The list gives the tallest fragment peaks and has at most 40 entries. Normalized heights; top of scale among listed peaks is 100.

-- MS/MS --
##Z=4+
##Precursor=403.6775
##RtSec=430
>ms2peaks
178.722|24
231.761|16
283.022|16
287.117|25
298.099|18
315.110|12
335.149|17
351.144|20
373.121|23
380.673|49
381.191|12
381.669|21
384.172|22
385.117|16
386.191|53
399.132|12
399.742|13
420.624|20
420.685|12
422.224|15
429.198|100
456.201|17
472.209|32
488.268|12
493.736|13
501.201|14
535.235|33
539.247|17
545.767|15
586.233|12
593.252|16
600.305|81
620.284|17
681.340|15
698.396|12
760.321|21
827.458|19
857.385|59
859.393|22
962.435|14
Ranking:
1) VEPGC(+57.02)PDPC(+57.02)KHC(+57.02)R (confidence 99%)
Modifications: carbamidomethylation on C5, carbamidomethylation on C9 and carbamidomethylation on C12; Chemical formula: C64H102N22O21S3; Mass error: +3.5 ppm; Bond coverage: 6 of 12; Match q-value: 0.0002; Measured neutral mass: 1610.681 Da
Peak annotations: 298.10 (internal HC(+57.02)), 315.11 (internal PGC(+57.02)), 335.15 (y2), 373.12 (internal C(+57.02)PD), 380.67 (y5^2), 420.69 (y6-NH3^2), 429.20 (y6^2), 472.21 (y3), 535.24 (y8^2), 600.31 (y4), 760.32 (y5), 857.39 (y6)

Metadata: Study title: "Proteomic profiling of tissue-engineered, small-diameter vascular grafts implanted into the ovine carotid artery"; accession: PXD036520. The material is from Ovis aries. The digestion used trypsin. The measurements were made on timsTOF Pro.